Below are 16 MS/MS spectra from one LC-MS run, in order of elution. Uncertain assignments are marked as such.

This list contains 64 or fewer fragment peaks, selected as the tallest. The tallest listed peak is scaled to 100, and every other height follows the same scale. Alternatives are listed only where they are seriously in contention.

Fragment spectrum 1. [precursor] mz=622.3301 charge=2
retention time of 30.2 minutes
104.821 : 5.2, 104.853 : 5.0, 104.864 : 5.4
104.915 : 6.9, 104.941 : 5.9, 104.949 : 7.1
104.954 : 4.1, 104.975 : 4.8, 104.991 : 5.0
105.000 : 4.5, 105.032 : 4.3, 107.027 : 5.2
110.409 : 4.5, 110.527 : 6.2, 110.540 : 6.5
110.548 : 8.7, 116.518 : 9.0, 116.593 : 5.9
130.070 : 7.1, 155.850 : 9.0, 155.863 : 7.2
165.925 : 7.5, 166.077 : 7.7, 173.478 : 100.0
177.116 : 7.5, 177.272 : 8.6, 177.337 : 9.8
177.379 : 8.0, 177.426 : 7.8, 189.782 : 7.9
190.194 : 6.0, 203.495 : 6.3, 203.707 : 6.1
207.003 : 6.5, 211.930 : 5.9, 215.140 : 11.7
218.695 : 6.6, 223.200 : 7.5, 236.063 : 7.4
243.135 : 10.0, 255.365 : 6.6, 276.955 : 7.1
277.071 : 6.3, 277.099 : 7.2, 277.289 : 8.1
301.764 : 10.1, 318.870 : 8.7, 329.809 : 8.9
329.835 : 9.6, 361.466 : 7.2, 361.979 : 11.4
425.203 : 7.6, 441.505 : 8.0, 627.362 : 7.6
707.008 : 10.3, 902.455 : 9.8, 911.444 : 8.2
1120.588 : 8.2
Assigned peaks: y8 at 902.455, b2 +EL at 243.135, a2 at 215.140
Assignment: ELVNEQAEIAK
Estimated confidence: 0.40
Other contenders: something unlisted (0.60)

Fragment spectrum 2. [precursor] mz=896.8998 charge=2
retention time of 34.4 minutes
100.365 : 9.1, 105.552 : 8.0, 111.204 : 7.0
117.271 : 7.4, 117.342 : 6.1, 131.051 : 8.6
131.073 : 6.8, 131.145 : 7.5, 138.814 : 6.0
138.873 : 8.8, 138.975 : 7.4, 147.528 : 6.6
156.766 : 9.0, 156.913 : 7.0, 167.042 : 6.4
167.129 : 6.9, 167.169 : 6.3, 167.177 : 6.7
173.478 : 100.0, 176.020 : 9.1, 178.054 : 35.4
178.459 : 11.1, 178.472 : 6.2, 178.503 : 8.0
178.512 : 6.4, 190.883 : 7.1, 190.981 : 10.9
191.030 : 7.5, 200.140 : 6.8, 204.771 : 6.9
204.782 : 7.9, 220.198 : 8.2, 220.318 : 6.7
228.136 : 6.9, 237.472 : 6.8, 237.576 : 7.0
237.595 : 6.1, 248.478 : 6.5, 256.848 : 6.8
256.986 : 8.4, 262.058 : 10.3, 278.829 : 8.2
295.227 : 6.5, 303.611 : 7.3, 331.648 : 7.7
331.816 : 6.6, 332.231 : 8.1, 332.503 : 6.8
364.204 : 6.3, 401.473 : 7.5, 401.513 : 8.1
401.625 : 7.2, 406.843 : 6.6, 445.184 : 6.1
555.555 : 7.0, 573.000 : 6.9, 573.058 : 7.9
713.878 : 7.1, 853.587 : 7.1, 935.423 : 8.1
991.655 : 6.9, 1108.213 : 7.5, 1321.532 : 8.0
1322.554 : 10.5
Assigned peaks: none made
Assignment: not identified

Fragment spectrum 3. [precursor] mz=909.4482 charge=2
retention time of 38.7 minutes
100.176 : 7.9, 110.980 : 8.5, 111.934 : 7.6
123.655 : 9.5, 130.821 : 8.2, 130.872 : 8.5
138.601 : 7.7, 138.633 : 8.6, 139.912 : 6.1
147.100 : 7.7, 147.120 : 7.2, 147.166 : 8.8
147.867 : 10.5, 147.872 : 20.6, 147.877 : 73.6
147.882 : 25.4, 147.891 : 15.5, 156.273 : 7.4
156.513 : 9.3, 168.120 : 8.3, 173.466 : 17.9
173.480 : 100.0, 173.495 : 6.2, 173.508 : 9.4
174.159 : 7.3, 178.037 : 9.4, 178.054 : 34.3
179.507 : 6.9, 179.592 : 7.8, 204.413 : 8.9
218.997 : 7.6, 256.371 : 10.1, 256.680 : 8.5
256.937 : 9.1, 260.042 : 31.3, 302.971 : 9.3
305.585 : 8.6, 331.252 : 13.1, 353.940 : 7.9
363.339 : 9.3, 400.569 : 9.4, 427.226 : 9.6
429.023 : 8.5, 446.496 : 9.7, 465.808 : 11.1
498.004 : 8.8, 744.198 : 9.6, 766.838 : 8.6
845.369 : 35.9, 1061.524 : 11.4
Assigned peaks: none made
Assignment: none found

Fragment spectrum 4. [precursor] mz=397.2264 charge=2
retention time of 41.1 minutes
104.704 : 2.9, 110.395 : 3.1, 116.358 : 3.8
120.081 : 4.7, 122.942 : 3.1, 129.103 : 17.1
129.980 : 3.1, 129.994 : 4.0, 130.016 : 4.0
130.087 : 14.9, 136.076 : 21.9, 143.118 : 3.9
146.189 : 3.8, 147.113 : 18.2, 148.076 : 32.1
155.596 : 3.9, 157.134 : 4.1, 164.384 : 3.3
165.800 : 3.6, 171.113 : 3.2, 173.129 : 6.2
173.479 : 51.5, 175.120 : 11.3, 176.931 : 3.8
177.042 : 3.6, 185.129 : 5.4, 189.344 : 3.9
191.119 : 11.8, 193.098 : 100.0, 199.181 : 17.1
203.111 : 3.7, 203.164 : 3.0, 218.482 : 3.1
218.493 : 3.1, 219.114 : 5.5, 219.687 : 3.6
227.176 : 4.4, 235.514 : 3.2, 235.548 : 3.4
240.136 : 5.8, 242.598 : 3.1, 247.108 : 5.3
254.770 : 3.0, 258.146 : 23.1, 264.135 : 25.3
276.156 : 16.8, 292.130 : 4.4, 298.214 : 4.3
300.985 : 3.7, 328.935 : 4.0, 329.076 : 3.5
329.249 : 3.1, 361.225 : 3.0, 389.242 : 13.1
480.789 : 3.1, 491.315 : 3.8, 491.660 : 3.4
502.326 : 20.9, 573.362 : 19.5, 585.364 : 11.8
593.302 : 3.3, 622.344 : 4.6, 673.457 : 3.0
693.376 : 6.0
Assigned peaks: none made
Assignment: none found

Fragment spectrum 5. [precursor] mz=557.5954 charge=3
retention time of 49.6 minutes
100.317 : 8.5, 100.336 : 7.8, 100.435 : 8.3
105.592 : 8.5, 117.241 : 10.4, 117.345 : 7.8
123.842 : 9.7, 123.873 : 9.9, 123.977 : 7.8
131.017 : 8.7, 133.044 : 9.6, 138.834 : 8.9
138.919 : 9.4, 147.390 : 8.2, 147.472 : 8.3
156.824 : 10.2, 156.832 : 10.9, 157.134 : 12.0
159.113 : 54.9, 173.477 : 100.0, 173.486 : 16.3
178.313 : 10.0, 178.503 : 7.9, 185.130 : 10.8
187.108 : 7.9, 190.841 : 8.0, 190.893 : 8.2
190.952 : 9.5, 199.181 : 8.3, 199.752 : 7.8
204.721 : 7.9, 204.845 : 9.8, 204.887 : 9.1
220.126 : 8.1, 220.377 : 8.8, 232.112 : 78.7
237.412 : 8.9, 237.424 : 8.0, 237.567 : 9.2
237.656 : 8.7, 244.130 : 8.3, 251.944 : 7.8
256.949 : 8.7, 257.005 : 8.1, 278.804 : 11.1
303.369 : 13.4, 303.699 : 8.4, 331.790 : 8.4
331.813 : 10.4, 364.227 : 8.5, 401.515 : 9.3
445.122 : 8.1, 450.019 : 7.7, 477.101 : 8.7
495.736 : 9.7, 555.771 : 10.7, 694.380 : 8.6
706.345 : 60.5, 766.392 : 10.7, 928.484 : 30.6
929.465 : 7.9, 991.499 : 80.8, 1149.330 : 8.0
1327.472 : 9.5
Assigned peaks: y7 at 766.392, y9 +PQ at 991.499, y13^2 at 706.345, y10-H2O^2 at 555.771, a1 at 133.044, a2 at 232.112
Assignment: C(cam)VGPEHPQSNYGVAR
Estimated confidence: 0.30
Other contenders: something unlisted (0.70)

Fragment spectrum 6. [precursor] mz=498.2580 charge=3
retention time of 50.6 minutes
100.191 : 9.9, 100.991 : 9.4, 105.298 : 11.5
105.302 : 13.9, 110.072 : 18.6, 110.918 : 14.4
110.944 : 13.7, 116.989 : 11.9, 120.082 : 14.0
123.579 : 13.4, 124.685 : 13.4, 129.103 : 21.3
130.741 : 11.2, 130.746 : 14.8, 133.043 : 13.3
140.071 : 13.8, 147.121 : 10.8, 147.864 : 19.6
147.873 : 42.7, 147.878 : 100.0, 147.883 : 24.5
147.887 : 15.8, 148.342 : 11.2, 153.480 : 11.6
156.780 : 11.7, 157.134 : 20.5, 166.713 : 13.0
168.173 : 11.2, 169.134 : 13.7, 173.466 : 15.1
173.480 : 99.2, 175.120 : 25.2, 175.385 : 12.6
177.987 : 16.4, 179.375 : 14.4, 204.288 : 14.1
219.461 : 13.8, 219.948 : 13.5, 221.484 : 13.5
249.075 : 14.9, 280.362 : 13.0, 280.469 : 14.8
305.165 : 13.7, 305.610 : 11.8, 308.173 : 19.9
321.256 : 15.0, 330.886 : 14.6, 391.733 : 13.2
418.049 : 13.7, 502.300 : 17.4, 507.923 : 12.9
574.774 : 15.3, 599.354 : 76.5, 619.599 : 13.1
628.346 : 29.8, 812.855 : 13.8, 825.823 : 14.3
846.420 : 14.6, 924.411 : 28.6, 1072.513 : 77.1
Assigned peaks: y1 +R at 175.120, y4 +EVV at 502.300, y5 +P at 599.354, y7 +C(cam)S at 846.420, y9 +PE at 1072.513, a2 at 157.134, internal-AVH at 308.173, Imm-H at 110.072, Imm-C(cam) at 133.043
Assignment: IAVHPEC(cam)SPEVVR
Estimated confidence: 0.80
Other contenders: something unlisted (0.20)

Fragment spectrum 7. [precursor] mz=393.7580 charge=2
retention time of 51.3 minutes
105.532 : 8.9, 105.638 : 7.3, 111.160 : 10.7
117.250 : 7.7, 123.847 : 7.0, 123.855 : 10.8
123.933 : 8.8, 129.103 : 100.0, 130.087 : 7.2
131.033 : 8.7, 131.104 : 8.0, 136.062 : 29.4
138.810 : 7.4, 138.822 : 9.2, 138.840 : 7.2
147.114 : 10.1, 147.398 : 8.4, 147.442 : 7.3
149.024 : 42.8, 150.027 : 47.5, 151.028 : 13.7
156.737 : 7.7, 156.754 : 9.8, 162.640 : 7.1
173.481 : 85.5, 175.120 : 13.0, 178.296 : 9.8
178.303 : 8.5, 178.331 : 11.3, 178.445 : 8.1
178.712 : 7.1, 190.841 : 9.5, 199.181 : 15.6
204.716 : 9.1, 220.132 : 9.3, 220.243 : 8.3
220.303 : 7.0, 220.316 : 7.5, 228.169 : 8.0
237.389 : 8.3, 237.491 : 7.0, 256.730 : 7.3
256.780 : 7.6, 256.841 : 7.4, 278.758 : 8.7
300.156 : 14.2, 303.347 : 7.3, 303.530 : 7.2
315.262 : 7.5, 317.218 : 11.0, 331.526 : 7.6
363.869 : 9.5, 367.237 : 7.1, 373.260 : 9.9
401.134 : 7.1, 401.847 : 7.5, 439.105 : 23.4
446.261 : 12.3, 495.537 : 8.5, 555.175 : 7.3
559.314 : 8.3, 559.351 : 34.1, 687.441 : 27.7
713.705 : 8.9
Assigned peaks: y1 +K at 147.114, y3 +GL at 317.218, y4 +E at 446.261, y5 +I at 559.351, y6 +K at 687.441, b2 +VK at 228.169, y1-H2O at 129.103, y1-NH3 at 130.087
Assignment: VKIEGLK
Estimated confidence: 0.80
Other contenders: something unlisted (0.20)

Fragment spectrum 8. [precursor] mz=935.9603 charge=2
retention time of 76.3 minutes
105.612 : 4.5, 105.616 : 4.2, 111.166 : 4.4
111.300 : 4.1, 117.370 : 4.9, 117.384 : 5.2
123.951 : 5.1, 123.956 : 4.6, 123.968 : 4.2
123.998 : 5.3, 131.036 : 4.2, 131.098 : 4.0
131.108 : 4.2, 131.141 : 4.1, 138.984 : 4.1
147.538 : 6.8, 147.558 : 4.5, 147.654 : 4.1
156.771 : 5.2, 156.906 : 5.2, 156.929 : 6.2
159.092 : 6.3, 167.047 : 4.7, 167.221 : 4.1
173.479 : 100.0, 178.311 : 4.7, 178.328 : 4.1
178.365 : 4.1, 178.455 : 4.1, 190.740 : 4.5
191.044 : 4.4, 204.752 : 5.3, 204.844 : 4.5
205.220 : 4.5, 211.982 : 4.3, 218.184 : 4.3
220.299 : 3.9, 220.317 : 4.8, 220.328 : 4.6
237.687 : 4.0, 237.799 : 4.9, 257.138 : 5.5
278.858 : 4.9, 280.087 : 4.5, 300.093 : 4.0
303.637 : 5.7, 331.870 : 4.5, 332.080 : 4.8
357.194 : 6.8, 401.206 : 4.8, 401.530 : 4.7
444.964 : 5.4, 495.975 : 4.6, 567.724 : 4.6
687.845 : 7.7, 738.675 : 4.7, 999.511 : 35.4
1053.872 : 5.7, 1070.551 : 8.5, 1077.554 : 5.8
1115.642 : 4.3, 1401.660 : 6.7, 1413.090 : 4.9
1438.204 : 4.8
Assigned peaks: y8 at 999.511, y9 +A at 1070.551, y12 +DSE at 1401.660, b3 +VAW at 357.194, Imm-W at 159.092
Assignment: VAWLDSEAPQEDIIER
Estimated confidence: 0.65
Other contenders: something unlisted (0.35)

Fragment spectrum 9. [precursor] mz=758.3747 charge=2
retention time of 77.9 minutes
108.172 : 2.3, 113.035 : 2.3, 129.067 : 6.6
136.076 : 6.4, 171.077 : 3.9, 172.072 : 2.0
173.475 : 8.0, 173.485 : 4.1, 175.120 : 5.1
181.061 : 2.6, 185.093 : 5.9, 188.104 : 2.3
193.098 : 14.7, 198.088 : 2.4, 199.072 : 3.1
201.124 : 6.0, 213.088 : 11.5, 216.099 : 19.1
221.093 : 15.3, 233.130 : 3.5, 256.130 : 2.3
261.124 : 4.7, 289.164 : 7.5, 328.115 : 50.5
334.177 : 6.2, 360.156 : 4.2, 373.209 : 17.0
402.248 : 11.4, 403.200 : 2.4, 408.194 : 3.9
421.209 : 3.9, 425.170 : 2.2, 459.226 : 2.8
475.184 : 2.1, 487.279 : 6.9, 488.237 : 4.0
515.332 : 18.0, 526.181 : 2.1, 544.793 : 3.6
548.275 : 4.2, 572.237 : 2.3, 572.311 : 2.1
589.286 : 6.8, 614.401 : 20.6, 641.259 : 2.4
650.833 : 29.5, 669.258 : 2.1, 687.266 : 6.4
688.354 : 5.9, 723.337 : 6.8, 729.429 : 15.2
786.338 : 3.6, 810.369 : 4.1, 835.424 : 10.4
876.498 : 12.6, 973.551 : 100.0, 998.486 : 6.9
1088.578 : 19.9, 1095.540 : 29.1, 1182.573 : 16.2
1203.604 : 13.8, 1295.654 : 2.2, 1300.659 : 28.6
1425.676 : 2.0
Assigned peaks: y1 +R at 175.120, y2 +N at 289.164, y3 +I at 402.248, y4 +I at 515.332, y5 +V at 614.401, y6 +D at 729.429, y7 +F at 876.498, y8 +P at 973.551, y8^2 at 487.279, y9 +D at 1088.578, y9^2 at 544.793, y10 +D at 1203.604, y11 +P at 1300.659, y11^2 at 650.833, b2 +TN at 216.099, b2-H2O at 198.088, b2-NH3 at 199.072, b5-NH3 at 526.181, a2 at 188.104, internal-PD-CO at 185.093, internal-PD at 213.088, internal-PDD at 328.115, internal-DPF at 360.156, internal-PDDP at 425.170, internal-PFDV at 459.226, internal-DDPF at 475.184, internal-PDDPF at 572.237, internal-PFDVI at 572.311, internal-PDDPFD at 687.266
Assignment: TNPDDPFDVIINR
Estimated confidence: 0.99
Other contenders: none found
Protein: Protein-export membrane protein SecF (secF, Q72B21); Taxon: Nitratidesulfovibrio vulgaris; Residues the ladder does not order: T1-N2

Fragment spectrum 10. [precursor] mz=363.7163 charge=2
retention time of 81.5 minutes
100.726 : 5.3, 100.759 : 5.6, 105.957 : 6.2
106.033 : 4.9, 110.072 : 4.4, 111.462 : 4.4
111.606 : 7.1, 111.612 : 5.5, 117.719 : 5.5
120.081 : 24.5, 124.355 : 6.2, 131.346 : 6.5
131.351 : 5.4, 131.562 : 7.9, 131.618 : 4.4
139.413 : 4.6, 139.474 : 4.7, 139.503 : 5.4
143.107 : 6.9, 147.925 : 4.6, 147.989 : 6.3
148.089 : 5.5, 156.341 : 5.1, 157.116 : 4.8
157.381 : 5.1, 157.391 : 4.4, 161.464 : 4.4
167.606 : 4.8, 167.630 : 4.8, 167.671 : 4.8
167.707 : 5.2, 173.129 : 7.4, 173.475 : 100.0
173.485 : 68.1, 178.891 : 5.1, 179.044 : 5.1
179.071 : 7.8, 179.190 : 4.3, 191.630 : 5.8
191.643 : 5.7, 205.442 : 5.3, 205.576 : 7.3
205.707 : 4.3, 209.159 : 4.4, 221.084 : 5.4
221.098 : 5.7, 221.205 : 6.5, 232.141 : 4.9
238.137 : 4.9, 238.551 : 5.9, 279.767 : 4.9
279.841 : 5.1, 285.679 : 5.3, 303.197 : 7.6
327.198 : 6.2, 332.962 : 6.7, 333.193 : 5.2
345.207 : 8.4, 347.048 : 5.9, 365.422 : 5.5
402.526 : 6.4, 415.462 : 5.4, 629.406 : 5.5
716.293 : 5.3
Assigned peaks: none made
Assignment: no confident match

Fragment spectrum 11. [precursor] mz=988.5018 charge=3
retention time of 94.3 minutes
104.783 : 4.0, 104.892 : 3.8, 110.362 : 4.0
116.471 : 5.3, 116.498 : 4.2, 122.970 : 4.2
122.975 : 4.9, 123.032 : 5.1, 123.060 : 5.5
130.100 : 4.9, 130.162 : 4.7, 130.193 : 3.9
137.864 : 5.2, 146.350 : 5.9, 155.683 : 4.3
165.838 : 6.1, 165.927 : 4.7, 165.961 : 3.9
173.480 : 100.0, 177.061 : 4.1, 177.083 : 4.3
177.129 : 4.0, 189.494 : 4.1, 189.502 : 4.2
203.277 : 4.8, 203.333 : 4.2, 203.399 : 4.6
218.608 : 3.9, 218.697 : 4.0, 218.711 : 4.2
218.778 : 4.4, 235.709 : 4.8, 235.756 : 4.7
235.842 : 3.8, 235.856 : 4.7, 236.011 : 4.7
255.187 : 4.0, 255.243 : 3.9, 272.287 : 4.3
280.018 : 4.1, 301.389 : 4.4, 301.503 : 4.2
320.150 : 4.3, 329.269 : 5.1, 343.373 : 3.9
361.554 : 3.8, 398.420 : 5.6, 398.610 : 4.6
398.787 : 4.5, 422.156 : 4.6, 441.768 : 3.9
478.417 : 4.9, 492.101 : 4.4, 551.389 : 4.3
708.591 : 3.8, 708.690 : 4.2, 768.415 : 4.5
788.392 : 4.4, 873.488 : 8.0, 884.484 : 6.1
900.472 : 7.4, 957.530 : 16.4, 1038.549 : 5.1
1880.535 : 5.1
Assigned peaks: y9 at 1038.549, y14^2 at 768.415, y16^2 +PL at 873.488, y18^2 +PA at 957.530, y17-NH3^2 at 900.472
Assignment: YTPGGATELC(cam)PAPLPAEVTAHVQDVTLR
Estimated confidence: 0.60
Other contenders: something unlisted (0.40)

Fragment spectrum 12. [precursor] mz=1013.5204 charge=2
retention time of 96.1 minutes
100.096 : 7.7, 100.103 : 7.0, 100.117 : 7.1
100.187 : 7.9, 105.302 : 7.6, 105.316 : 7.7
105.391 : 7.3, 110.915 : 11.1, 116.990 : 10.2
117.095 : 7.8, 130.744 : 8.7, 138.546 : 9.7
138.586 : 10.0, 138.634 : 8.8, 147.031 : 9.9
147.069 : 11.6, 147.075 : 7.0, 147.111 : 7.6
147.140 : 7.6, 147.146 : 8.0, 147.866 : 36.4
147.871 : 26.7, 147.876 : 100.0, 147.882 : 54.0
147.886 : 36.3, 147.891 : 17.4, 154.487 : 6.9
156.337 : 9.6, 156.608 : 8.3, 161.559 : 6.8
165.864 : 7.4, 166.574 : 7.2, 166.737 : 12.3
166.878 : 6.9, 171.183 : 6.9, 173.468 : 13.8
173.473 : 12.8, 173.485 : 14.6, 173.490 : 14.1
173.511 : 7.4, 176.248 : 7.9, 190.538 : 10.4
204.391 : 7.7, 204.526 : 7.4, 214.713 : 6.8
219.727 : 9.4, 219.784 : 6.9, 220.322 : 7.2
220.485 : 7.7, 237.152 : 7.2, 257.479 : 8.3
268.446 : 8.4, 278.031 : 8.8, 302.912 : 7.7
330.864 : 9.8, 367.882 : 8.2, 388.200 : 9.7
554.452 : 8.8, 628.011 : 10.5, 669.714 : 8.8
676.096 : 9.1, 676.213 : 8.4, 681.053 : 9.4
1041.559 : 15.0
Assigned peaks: none made
Assignment: unknown

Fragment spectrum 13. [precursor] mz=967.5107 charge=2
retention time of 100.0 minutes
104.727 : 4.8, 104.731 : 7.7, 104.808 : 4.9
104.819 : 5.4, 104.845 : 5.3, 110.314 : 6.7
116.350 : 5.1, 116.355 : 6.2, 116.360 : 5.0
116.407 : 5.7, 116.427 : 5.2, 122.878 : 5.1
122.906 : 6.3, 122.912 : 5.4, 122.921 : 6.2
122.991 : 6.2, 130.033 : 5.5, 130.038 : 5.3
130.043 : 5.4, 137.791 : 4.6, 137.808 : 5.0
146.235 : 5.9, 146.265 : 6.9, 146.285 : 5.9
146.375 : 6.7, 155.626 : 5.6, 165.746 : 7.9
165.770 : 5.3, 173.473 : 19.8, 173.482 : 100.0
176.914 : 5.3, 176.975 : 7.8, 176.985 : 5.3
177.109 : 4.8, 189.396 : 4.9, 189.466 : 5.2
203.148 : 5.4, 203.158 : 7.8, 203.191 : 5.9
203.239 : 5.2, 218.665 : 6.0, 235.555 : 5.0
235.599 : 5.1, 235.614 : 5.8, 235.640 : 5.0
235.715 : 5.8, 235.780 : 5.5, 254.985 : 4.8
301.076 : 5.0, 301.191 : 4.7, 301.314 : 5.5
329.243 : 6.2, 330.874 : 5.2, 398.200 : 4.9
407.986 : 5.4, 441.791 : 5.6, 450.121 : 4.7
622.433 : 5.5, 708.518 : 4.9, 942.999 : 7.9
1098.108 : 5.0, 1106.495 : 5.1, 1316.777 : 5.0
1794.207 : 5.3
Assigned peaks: none made
Assignment: unidentified

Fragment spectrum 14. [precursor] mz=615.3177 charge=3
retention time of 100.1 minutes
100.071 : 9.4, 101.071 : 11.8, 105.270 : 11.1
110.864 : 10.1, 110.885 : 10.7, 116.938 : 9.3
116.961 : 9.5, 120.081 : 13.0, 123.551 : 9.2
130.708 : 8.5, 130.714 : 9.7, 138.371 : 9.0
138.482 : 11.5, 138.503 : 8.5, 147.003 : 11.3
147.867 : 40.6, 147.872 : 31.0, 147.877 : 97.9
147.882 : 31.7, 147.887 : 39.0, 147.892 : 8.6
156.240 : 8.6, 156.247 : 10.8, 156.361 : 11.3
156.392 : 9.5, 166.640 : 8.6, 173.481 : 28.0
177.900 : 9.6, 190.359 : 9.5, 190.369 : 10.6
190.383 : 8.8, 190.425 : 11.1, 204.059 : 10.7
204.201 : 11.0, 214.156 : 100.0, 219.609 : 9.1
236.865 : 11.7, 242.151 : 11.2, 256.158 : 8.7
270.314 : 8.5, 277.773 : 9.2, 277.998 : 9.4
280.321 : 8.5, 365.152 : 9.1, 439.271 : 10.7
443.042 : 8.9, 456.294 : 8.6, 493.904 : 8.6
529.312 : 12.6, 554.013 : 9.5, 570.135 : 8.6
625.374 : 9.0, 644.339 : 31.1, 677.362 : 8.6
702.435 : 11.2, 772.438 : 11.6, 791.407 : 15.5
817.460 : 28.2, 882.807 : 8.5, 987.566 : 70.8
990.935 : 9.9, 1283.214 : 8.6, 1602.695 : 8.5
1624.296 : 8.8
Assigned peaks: y5 at 529.312, y6 +D at 644.339, y7 +F at 791.407, b3 +ALG at 242.151, a3 at 214.156, Imm-Q at 101.071, Imm-F at 120.081
Assignment: ALGPFPAAQEAFDSIPRG
Estimated confidence: 0.60
Other contenders: something unlisted (0.40)

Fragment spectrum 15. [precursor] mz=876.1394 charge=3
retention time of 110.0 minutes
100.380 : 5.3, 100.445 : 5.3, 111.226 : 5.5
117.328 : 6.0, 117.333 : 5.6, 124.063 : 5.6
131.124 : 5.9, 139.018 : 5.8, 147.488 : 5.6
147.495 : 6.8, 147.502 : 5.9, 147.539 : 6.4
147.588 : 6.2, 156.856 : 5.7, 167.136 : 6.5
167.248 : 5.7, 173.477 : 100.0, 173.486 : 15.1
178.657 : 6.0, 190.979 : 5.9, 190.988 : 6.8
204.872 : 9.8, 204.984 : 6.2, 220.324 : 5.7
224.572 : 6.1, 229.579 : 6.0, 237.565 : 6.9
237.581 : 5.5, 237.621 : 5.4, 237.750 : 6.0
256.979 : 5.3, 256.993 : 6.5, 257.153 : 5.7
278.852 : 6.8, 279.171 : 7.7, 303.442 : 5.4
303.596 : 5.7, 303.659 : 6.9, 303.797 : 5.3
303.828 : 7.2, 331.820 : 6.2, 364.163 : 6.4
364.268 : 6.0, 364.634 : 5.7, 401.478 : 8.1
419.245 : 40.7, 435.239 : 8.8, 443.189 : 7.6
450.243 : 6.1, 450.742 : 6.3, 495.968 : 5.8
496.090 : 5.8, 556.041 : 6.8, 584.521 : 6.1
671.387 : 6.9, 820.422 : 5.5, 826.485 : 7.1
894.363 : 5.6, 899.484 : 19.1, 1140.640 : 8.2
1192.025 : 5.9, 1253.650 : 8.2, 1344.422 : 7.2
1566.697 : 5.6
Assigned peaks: none made
Assignment: no peptide assigned

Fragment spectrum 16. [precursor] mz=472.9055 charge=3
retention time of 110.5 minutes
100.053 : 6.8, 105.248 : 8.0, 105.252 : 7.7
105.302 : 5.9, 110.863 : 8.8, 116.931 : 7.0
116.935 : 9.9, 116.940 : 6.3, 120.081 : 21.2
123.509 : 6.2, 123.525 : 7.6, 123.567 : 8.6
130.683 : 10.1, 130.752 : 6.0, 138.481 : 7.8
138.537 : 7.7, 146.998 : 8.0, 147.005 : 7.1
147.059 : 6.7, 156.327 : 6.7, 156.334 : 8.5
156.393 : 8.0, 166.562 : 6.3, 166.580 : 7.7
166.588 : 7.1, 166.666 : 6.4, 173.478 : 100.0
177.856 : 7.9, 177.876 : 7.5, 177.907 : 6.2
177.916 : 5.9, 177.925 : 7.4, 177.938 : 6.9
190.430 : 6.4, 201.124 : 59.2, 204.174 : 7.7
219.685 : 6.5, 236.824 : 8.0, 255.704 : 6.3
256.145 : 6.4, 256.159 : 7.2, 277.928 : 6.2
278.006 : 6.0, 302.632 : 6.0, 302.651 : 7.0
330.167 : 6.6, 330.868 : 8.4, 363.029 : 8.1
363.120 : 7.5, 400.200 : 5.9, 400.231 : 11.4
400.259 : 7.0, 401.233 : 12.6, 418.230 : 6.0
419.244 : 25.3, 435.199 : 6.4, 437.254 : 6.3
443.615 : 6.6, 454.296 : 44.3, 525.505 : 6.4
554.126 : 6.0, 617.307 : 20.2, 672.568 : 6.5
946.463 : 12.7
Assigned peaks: none made
Assignment: unassigned

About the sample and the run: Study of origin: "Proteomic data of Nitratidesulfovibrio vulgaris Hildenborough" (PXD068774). Sample: Nitratidesulfovibrio vulgaris str. Hildenborough. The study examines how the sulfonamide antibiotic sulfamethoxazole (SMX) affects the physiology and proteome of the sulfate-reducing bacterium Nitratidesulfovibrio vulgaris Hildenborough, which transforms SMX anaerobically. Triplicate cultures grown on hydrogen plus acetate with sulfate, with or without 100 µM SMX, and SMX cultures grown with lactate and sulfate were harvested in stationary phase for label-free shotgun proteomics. Experimental condition: strain: Hildenborough DSM 644; material: whole cell pellet; treatment: no sulfamethoxazole; dose: 0 µM; medium: hydrogen, acetate, sulfate; time: day 31, late stationary phase; extract: tryptic digest of crude extract. Proteins were cut into peptides with trypsin. The instrument in this experiment was Orbitrap Fusion; ions were fragmented by HCD.